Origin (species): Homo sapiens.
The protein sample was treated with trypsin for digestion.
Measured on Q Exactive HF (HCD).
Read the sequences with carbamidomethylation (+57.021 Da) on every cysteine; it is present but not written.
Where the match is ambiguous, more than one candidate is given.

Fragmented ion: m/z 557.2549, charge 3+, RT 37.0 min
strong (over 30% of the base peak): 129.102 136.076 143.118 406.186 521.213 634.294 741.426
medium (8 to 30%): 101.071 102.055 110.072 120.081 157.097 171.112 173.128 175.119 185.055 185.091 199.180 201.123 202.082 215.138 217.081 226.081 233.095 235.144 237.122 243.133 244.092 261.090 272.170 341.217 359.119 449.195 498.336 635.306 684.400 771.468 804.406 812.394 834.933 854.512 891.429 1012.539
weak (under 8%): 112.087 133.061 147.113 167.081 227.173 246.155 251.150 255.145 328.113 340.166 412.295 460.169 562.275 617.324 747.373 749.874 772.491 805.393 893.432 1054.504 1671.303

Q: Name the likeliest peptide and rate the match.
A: GVNEDTYSGILDCAR
Match confidence: secure
Alternative assignments: none

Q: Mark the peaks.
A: imm E = 102.055, imm R-NH3 = 112.087, a_2 = 129.102, imm Y = 136.076, int(GI-CO) = 143.118, b_2 = 157.097, int(GI) = 171.112, y_1 = 175.119, int(IL-CO) = 199.180, int(DT) = 217.081, int(NE-H2O) = 226.081, int(IL) = 227.173, int(NE) = 244.092, y_2 = 246.155, int(NED) = 359.119, y_3 = 406.186, int(NEDT) = 460.169, y_4 = 521.213, y_5 = 634.294, y_6 = 747.373, y_7 = 804.406, y_8 = 891.429, y_9 = 1054.504

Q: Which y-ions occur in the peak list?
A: y1, y2, y3, y4, y5, y6, y7, y8 and y9.

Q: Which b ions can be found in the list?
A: b2.